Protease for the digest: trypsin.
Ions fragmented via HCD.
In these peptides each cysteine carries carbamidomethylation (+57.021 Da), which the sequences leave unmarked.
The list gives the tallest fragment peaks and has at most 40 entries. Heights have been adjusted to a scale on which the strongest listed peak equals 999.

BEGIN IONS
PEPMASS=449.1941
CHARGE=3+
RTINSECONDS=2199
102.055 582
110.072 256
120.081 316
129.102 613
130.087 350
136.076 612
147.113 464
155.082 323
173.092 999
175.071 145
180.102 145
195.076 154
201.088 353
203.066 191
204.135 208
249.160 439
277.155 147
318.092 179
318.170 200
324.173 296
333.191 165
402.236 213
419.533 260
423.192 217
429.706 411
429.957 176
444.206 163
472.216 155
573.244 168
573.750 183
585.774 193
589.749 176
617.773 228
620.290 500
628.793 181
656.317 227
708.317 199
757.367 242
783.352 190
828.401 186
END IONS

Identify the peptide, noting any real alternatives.
AEDSDATGHEWK (0.99)

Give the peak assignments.
mz,ion
173.092,a2
129.102,y1-H2O
102.055,E immonium
147.113,y1
201.088,b2
130.087,y1-NH3
110.072,H immonium
757.367,y6
656.317,y5
828.401,y7
573.750,y10²⁺+i
318.092,int(DSD)
573.244,y10²⁺
333.191,y2
472.216,y8²⁺